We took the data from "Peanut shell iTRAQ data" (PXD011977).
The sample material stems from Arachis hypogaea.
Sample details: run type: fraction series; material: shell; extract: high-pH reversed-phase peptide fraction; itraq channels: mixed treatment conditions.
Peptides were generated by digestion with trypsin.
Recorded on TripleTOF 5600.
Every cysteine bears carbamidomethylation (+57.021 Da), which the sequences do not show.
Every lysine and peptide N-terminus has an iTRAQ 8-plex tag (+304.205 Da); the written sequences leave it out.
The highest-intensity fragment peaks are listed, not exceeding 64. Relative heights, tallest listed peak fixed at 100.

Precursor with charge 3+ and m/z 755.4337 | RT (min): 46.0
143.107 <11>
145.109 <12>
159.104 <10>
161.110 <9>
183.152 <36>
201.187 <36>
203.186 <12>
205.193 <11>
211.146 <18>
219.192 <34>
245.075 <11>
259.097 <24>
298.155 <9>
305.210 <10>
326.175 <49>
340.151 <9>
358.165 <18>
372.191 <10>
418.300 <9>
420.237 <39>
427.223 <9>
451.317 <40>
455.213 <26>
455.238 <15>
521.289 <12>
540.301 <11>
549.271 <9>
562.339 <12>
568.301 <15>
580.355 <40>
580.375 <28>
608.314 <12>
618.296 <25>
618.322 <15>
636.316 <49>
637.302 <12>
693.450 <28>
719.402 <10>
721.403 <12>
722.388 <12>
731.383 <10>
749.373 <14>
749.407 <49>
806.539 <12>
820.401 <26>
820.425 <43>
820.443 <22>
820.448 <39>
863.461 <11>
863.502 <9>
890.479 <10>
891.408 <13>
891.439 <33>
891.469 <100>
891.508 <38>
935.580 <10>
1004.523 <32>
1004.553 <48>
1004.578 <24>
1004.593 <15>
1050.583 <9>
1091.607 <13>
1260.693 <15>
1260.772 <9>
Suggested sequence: DESIAALPIDELIEK (confidence 0.99)
PTMs: only the fixed ones | Calculated mass: 2263.2773 Da | Error: +0.9 ppm | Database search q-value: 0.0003 | Precursor neutral mass: 2263.279 Da
Peak identities: 451.32 = y1, 580.36 = y2, 693.45 = y3, 806.54 = y4, 935.58 = y5, 1050.58 = y6, 420.24 = b1, 549.27 = b2, 636.32 = b3, 749.41 = b4, 820.44 = b5, 891.47 = b6, 1004.55 = b7, 618.30 = b3-H2O, 731.38 = b4-H2O, 521.29 = a2, 608.31 = a3, 721.40 = a4, 455.21 = internal PIDE, 305.21 = tag ion